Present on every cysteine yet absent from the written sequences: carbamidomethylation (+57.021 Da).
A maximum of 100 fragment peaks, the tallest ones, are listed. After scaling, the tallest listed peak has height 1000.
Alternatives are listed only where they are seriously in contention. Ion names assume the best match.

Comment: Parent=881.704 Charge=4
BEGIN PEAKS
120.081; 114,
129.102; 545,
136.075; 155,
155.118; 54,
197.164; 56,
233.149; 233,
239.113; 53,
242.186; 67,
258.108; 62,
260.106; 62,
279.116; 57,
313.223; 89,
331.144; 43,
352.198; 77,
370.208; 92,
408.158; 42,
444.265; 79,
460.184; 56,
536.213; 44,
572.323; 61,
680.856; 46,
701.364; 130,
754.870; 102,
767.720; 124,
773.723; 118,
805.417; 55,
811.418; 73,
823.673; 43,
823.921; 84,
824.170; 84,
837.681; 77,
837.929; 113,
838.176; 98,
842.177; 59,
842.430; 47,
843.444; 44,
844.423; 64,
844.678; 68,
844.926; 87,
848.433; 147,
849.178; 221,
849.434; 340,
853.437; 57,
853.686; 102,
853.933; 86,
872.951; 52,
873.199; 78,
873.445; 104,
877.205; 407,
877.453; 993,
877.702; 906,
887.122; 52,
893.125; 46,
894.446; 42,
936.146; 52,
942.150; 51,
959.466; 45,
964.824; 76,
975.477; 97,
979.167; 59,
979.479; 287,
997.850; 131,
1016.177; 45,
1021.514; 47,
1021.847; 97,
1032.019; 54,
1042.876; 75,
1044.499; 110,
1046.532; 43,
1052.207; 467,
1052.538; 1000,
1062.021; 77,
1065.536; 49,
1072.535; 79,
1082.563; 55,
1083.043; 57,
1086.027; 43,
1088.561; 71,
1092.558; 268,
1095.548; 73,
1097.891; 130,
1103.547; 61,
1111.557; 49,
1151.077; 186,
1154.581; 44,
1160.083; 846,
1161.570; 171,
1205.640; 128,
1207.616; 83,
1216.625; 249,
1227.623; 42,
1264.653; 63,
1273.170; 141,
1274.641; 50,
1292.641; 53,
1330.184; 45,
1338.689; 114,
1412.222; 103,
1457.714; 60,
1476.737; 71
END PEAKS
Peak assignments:
  233.149 y2 +TL
  370.208 y3 +H
  680.856 y12++
  1062.021 y19++
  1111.557 y20++ +V
  1160.083 y21++ +P
  773.723 y21+++
  1216.625 y22++ +L
  811.418 y22+++
  1273.170 y23++ +I
  1338.689 y24++ +M
  1412.222 y25++ +F
  1476.737 y26++ +E
  242.186 b2 +KL
  313.223 b3 +A
  444.265 b4 +M
  572.323 b5 +Q
  701.364 b6 +E
  848.433 b7 +F
  979.479 b8 +M
  1092.558 b9 +I
  1205.640 b10 +L
  873.445 b16++
  1082.563 b19++ +FRD
  964.824 b26+++
  997.850 b27+++ +V
  1052.207 b28+++ +Y
  1097.891 b29+++ +H
  352.198 y3-H2O
  1457.714 y13-H2O
  1151.077 y21-H2O++
  1207.616 y22-H2O++
  1264.653 y23-NH3++
  1330.184 y24-NH3++
  877.205 parent-H2O++++
  877.453 parent-NH3++++
  239.113 int. HT
  258.108 int. QE
  260.106 int. MQ
  279.116 int. FM
  331.144 int. AMQ
  408.158 int. EFM
  460.184 int. AMQE
  120.081 immonium F
  136.075 immonium Y
  877.702 parent-NH3++++ 13C
  1052.538 b28+++ 13C
Best match: KLAMQEFMILPVGAESFRDAMRLGAEVYHTL 0.99
Modifications: none; Molecular formula: C158H251N41O44S3; Bonds covered: 17 of 30; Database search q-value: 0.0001; From protein: Gamma-enolase (ENO2, P09104)

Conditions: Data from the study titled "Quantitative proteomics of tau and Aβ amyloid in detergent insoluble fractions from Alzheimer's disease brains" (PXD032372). This one is from Homo sapiens. Recorded for this sample: material: frontal cortex; clinical group: Alzheimer's disease. The peptides come from proteins digested with Lys-N. These are HCD spectra acquired on Orbitrap Eclipse.